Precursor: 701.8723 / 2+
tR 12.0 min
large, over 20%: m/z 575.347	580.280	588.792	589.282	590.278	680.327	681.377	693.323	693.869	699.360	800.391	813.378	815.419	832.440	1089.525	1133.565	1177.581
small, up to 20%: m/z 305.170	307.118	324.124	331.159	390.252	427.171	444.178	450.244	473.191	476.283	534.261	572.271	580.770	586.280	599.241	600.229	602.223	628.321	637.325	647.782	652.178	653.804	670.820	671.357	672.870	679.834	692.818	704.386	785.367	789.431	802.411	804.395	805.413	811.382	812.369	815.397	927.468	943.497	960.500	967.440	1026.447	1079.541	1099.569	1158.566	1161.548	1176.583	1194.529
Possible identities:
#1 LLSEQQEVK(carb)ASK	low
#2 LLSEQQEVKASK(carb)	low
Too few site-determining ions to place the modification firmly.
Observed mass: 1401.730 Da
Fragment assignments (best match): [(476.283, "y(4)+"), (575.347, "y(5)+"), (704.386, "y(6)+"), (832.440, "y(7)+"), (960.500, "y(8)+"), (1089.525, "y(9)+"), (1176.583, "y(10)+"), (588.792, "y(10)++"), (699.360, "b(6)+"), (927.468, "b(8)+"), (815.419, "y(7)-NH3+"), (1158.566, "y(10)-H2O+"), (580.280, "y(10)-NH3++"), (811.382, "b(7)-NH3+"), (473.191, "internal SEQQ")]

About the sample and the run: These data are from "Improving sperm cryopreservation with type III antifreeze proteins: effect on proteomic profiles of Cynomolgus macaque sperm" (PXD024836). Sample details: organism: Macaca fascicularis; material: sperm. The proteins underwent trypsin digestion. The measurements were made on timsTOF Pro.